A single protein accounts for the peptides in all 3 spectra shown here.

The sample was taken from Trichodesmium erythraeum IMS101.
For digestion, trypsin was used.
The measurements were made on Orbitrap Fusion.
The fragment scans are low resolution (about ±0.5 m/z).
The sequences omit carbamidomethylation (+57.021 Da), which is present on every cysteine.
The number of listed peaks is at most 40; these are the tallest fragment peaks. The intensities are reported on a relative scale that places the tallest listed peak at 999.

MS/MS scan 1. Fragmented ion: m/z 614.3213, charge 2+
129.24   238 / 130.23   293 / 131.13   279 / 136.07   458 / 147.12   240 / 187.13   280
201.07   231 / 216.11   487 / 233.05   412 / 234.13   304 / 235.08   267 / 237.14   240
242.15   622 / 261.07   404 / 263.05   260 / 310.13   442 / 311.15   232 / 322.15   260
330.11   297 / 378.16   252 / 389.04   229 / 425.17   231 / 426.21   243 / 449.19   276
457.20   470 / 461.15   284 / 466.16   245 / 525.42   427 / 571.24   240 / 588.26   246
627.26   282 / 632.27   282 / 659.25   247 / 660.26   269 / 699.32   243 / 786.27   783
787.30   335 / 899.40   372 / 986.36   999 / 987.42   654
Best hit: LQSLSQNFYK
Confidence: near certain
Other candidates: none
Matched peaks:
136.07  Y immonium
147.12  y1
242.15  b2
310.13  y2
425.17  b4-NH3
457.20  y3
571.24  y4
699.32  y5
786.27  y6
787.30  y6 iso1
899.40  y7
986.36  y8
987.42  y8 iso1

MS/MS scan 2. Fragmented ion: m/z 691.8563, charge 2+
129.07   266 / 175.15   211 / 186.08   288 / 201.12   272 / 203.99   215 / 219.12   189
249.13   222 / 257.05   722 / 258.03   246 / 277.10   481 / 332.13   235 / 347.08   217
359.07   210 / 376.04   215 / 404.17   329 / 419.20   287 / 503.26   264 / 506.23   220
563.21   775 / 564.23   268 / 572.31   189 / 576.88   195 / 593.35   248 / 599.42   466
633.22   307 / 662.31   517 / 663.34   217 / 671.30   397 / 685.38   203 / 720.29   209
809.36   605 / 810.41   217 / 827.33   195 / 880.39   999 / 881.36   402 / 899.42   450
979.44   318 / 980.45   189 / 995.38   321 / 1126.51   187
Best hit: AGQFVAFVGSSGAGK
Confidence: near certain
Other candidates: none
Matched peaks:
129.07  b2
186.08  y2-H2O
203.99  y2
257.05  b3
332.13  y4
404.17  b4
419.20  y5
503.26  b5
506.23  y6
563.21  y7
564.23  y7 iso1
662.31  y8
663.34  y8 iso1
809.36  y9
810.41  y9 iso1
880.39  y10
881.36  y10 iso1
979.44  y11
980.45  y11 iso1
1126.51  y12

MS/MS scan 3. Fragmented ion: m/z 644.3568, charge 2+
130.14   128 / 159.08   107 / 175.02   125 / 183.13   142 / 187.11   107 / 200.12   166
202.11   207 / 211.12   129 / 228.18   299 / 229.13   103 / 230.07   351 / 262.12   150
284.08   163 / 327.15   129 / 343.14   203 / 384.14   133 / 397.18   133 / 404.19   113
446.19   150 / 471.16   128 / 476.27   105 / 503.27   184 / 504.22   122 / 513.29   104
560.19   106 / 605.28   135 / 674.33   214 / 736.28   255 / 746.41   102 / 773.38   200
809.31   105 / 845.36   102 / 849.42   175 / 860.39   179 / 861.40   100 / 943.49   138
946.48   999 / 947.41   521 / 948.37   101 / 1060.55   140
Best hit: INLSNWNSLVK
Confidence: near certain
Other candidates: none
Matched peaks:
159.08  W immonium
200.12  a2
211.12  b2-NH3
228.18  b2 or y2-H2O
446.19  y4
560.19  y5
746.41  y6
860.39  y7
861.40  y7 iso1
947.41  y8
948.37  y8 iso1
1060.55  y9

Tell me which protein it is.
ABC transporter related (Tery_3103, Q10ZT8).

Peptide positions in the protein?
INLSNWNSLVK (97-107), LQSLSQNFYK (207-216), AGQFVAFVGSSGAGK (469-483).

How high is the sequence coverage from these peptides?
5% of the sequence (36 out of 696 residues).